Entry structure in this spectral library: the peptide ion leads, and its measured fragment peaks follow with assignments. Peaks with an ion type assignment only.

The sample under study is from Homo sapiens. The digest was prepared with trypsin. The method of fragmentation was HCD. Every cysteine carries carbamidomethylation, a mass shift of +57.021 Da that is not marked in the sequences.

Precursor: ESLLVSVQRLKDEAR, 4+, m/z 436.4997
<peaks>
159.113   15 "internal VS-CO"
173.128   6 "internal SL-CO"
175.119   5 "y1"
185.165   16 "internal LV-CO"
187.108   5 "internal VS"
189.087   3 "a2"
199.071   4 "b2-H2O"
199.180   7 "internal LL-CO"
201.124   3 "internal SL"
213.160   4 "internal LV"
217.082   2 "b2"
227.175   3 "internal LL"
246.156   16 "y2"
312.155   4 "b3-H2O"
372.216   4 "y9^3"
375.198   13 "y3"
401.226   22 "y10^3"
425.239   3 "b4-H2O"
434.249   20 "y11^3"
444.256   3 "y7^2"
471.267   1 "internal SVQR"
471.944   5 "y12^3"
490.225   7 "y4"
499.280   3 "y8-H2O^2"
499.773   6 "y8-NH3^2"
508.286   25 "y8^2"
526.346   2 "internal QRLK"
549.310   1 "y9-NH3^2"
557.820   20 "y9^2"
592.331   3 "y10-H2O^2"
592.824   7 "y10-NH3^2"
601.336   100 "y10^2"
618.320   2 "y5"
641.864   1 "y11-H2O^2"
642.362   3 "y11-NH3^2"
650.870   28 "y11^2"
707.412   7 "y12^2"
731.401   2 "y6"
</peaks>
Posterior probability: 99%

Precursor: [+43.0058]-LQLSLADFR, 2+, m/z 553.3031
<peaks>
157.097   22 "b1"
173.128   7 "internal LS-CO"
175.118   14 "y1"
201.123   8 "internal LS"
214.154   3 "internal QL-CO"
242.149   32 "internal QL"
257.160   7 "a2"
268.128   3 "b2-NH3"
285.155   48 "b2"
305.158   3 "y2-NH3"
311.171   2 "y5^2"
322.187   84 "y2"
329.182   2 "internal QLS"
387.190   2 "internal SLAD"
398.240   9 "b3"
437.217   13 "y3"
466.251   13 "y8-H2O^2"
485.274   4 "b4"
508.250   29 "y4"
621.334   26 "y5"
708.365   100 "y6"
821.450   98 "y7"
932.482   11 "y8-NH3"
949.512   12 "y8"
</peaks>
Posterior probability: 99%